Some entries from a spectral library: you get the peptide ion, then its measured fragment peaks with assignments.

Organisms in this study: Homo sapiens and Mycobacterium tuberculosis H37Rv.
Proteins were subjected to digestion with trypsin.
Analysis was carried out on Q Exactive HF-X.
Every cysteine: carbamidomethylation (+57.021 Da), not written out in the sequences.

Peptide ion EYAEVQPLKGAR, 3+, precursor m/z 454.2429
101.071 [14] <Imm-Q>
102.055 [15] <a1>
110.072 [21]
112.076 [3]
115.087 [5]
117.103 [6]
120.081 [17]
129.066 [3] <int GA>
129.102 [65]
130.087 [12]
136.076 [60] <Imm-Y>
143.118 [3]
147.113 [16]
155.082 [5]
173.092 [13] <int AE-CO>
173.128 [5]
175.119 [11] <y1>
183.113 [7]
183.149 [11] <int PL-CO>
187.144 [3]
201.087 [30] <int AE>
201.124 [11]
202.087 [5]
207.113 [10] <int YA-CO>
211.108 [9]
211.144 [9] <int PL>
226.155 [4]
228.134 [19] <int VQ>
235.108 [7] <int YA>
240.134 [7]
244.166 [20]
247.108 [52]
251.150 [7]
258.145 [6]
265.118 [27] <a2>
275.103 [8] <b2-H2O>
288.203 [3]
300.155 [7] <int AEV>
303.178 [14] <y3>
318.144 [3]
321.208 [28] <y6²⁺>
325.231 [3]
329.220 [3]
339.165 [5]
346.140 [6] <b3-H2O>
357.249 [4]
376.233 [27]
376.725 [24] <y7-NH3²⁺>
385.237 [4] <y7²⁺>
431.272 [15] <y4>
434.771 [10] <y8²⁺>
458.796 [3]
475.183 [3] <b4-H2O>
490.289 [18] <y9-H2O²⁺>
499.294 [13] <y9²⁺>
516.802 [4]
534.812 [16] <y10²⁺>
544.356 [8] <y5>
624.382 [3] <y6-NH3>
641.410 [100] <y6>
752.442 [4] <y7-NH3>
769.469 [12] <y7>
793.427 [8]
868.537 [6] <y8>
P(correct): 90%